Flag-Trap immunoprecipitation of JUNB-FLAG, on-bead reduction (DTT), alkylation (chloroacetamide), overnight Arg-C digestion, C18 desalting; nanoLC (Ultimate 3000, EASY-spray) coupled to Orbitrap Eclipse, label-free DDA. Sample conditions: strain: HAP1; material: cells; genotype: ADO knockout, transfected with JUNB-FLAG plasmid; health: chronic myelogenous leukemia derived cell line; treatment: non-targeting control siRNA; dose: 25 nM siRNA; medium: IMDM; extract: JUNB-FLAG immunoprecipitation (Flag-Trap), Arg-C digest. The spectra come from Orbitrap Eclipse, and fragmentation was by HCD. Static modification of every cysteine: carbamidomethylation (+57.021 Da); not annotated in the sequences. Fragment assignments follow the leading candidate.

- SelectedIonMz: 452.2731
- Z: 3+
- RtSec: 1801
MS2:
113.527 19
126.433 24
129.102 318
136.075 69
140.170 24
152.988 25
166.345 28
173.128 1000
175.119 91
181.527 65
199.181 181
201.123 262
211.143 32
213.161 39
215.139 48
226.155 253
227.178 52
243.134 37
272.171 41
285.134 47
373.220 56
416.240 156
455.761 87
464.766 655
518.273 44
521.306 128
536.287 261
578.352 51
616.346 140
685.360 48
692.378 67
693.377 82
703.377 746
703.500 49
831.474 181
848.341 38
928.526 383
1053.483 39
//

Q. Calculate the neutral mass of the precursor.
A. 1353.797 Da, where the mass equals 3 times (m/z − 1.00728).

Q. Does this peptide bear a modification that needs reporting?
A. None to report.

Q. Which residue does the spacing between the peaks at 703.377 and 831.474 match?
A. The spacing comes out at 128.097. That corresponds to lysine (K), residue mass 128.095.

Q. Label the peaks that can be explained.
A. [(175.119, "y1"), (616.346, "y6"), (703.377, "y7"), (831.474, "y8"), (416.240, "y8^2"), (928.526, "y9"), (464.766, "y9^2"), (521.306, "y10^2"), (201.123, "b2"), (685.360, "y7-H2O"), (455.761, "y9-H2O^2"), (173.128, "a2"), (199.181, "int. LL-CO"), (211.143, "int. LP"), (213.161, "int. VL"), (226.155, "int. PK"), (227.178, "int. LL")]

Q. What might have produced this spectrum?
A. TVLLPKSGGVVER
Estimated probability: 0.99

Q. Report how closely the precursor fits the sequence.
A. The error is -0.4 ppm relative to the theoretical m/z of 452.2733.

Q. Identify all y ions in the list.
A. y1, y6, y7, y8, y9 and y10.